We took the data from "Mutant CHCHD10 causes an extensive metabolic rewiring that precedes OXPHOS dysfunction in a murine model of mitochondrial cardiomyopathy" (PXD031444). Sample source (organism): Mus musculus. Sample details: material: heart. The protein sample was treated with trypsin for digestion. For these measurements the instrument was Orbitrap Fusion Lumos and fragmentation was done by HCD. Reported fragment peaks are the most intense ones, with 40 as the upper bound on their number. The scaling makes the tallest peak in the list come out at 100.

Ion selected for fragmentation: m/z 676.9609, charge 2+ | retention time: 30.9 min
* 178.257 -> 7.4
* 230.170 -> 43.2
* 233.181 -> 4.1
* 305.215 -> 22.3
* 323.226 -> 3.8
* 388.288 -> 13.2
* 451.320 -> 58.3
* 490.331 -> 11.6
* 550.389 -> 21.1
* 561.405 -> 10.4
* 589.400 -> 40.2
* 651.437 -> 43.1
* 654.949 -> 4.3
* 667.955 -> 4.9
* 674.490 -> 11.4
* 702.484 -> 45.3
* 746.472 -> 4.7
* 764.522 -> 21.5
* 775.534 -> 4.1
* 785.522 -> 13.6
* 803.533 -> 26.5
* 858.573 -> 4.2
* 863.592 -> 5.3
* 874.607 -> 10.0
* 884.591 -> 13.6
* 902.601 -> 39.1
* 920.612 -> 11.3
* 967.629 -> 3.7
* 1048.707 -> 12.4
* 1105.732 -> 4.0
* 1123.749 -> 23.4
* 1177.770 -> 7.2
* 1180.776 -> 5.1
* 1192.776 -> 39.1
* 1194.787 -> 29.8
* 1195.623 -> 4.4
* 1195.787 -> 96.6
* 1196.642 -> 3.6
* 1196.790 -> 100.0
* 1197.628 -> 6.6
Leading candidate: [TMTpro]-KGVITVK[TMTpro] 0.65; or K[TMTpro]GVITVK[TMTpro] 0.25
Positional isomers that this scan does not fully resolve.
Taxon: Mus musculus; Neutral mass: 1351.907 Da
Assignments (first sequence): 451.320: y1 +K[TMTpro], 550.389: y2 +V, 651.437: y3 +T, 764.522: y4 +I, 863.592: y5 +V, 920.612: y6 +G, 490.331: b2 +[TMTpro]-KG, 589.400: b3 +V, 702.484: b4 +I, 803.533: b5 +T, 902.601: b6 +V, 785.522: b5-H2O, 884.591: b6-H2O, 561.405: a3, 674.490: a4, 775.534: a5, 874.607: a6, 667.955: parent-H2O++, 305.215: whole tag